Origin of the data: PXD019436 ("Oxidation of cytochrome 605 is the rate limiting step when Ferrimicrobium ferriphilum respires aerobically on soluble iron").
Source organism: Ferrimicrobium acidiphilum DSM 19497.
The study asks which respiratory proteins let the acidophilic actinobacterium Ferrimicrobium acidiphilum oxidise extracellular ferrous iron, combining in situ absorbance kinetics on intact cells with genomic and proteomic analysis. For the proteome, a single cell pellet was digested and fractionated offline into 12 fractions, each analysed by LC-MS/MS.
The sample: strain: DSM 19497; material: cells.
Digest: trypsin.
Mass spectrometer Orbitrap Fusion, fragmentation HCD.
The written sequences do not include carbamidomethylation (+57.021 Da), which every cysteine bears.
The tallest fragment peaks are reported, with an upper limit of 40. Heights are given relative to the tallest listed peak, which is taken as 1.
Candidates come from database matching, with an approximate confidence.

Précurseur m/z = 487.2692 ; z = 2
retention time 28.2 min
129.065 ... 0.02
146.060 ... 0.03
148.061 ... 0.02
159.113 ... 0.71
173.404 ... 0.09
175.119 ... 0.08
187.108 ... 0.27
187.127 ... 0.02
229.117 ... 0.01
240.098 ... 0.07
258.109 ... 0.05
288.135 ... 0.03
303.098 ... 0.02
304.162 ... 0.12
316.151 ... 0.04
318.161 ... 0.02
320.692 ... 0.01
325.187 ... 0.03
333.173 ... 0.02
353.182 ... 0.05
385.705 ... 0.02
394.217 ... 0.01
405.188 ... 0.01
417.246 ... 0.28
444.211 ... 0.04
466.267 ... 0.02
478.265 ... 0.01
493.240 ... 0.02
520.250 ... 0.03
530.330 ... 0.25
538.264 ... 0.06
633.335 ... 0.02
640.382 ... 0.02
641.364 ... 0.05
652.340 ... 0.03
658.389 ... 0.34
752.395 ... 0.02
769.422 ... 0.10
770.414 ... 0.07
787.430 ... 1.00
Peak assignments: y1 175.119 | y2 304.162 | y3 417.246 | y4 530.330 | y5 658.389 | y6 787.430 | y6++ 394.217 | b2 187.108 | b3 316.151 | b4 444.211 | y5-NH3 641.364 | y6-NH3++ 385.705 | a2 159.113 | p-H2O++ 478.265 | int VQ[Deamidated] 229.117 | int Q[Deamidated]Q 258.109
Sequence: SVQ[Deamidated]QILQ[Deamidated]R
ID confidence: secure
Modified residues: deamidation on Q3 and deamidation on Q7 | Intensity explained: 80% | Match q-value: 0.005 | Precursor neutral mass: 972.524 Da | Order not shown by the fragments: S1-V2